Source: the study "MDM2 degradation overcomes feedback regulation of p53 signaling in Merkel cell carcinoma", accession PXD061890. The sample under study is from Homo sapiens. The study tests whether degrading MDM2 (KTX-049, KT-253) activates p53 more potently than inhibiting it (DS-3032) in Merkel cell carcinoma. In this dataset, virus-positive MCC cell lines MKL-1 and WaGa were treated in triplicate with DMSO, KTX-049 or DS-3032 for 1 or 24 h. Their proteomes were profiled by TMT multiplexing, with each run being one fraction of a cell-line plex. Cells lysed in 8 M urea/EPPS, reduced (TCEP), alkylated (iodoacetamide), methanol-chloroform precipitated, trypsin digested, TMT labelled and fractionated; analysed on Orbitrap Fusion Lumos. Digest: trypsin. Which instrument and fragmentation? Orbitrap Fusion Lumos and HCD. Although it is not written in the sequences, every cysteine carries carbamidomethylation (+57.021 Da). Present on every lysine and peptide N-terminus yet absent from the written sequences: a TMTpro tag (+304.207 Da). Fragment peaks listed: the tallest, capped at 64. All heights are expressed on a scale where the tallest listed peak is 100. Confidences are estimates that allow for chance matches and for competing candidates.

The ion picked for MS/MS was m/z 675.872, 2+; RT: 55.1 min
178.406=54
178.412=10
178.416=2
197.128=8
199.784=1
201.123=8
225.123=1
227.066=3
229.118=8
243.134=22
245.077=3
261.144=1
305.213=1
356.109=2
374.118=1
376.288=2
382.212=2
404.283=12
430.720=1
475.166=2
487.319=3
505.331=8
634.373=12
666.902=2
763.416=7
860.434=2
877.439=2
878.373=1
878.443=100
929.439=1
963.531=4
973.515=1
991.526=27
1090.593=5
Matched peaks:
261.144 → y2
404.283 → b1
505.331 → b2
634.373 → b3
763.416 → b4
878.443 → b5
991.526 → b6
1090.593 → b7
243.134 → y2-18
929.439 → y8-18
487.319 → b2-18
860.434 → b5-18
973.515 → b6-18
376.288 → a1
963.531 → a6
201.123 → int(DI-28)
227.066 → int(ED-18)
229.118 → int(DI)
245.077 → int(ED)
356.109 → int(EED-18)
374.118 → int(EED)
475.166 → int(TEED)
305.213 → tag ion
Shortlist: {"VTEEDIVEL": 0.99}
Formula: C53[13C]7H100N10[15N]2O22
Calculated monoisotopic mass: 1349.7251 Da
Share of listed intensity explained: 74%
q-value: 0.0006
Organism: Homo sapiens
Neutral mass: 1349.729 Da
Order not shown by the fragments: E8-L9